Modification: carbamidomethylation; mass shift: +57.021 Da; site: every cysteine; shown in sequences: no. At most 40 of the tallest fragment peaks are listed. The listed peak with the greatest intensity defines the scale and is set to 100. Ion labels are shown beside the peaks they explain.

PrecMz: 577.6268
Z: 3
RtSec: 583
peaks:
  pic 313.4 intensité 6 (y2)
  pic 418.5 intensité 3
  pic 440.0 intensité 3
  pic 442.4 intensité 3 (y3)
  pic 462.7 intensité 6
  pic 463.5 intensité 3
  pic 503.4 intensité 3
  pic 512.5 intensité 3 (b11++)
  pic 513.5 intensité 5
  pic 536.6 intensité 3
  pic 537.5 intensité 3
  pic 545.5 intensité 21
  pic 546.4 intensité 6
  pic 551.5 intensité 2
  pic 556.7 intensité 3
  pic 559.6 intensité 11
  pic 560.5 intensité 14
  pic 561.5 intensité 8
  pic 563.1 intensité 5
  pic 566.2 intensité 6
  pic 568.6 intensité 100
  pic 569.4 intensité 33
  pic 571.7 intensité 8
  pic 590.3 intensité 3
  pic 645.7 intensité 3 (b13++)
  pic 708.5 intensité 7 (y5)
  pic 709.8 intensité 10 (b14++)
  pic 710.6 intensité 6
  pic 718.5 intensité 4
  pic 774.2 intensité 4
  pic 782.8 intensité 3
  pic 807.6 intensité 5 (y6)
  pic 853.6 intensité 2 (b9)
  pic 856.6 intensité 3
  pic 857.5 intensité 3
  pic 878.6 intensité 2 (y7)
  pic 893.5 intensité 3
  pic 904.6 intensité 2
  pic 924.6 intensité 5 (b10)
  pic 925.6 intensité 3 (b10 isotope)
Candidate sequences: {"R[Label:13C(6)15N(4)]PASVSSSAAVEHEQR[Label:13C(6)15N(4)]": "favoured, 70%", "none of these": "outside chance, 30%"}
Observed mass: 1729.859 Da

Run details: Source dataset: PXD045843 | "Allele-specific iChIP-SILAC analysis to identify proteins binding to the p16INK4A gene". The sample derives from Homo sapiens. Sample details: strain: HCT116; material: cells; treatment: anti-FLAG immunoprecipitation (iChIP of p16INK4A locus). Digest: trypsin. The fragmentation method was CID, and the measurements were made on LTQ Orbitrap Velos. MS2 resolution: low (0.5 m/z tolerance).